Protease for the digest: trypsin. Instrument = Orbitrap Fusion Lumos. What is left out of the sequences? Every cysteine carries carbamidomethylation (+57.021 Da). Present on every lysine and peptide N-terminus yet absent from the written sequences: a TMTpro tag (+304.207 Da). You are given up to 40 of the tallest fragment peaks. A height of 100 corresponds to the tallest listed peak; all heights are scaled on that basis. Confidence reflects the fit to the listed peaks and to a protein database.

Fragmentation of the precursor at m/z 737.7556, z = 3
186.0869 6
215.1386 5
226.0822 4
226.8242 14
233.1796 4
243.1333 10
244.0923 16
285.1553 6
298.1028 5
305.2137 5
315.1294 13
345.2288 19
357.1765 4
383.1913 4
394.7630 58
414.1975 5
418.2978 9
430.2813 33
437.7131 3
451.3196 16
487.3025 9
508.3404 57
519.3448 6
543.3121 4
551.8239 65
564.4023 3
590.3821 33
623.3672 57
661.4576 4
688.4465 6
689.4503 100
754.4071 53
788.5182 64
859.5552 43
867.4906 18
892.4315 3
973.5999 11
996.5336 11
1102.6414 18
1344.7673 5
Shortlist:
1. LTAVVANELEIMDGK (99%)
PTMs: only the fixed ones | Calculated mass: 2210.2478 Da | Mass error: -1.3 ppm | Intensity explained: 71% | Cleavages seen: 14 of 14
Peaks accounted for: 689.4503 b4; 788.5182 b5; 508.3404 y2; 623.3672 y3; 754.4071 y4; 859.5552 b6; 590.3821 b3; 867.4906 y5; 1102.6414 b8; 244.0923 internal-NE; 451.3196 y1; 315.1294 internal-ANE; 973.5999 b7; 996.5336 y6; 243.1333 internal-EL; 418.2978 b1; 519.3448 b2; 285.1553 internal-VAN; 186.0869 internal-AN; 215.1386 internal-EL-CO; 1344.7673 b10; 305.2137 cleaved tag; 414.1975 internal-VANE; 661.4576 a4; 357.1765 internal-NEL; 226.0822 internal-NE-H2O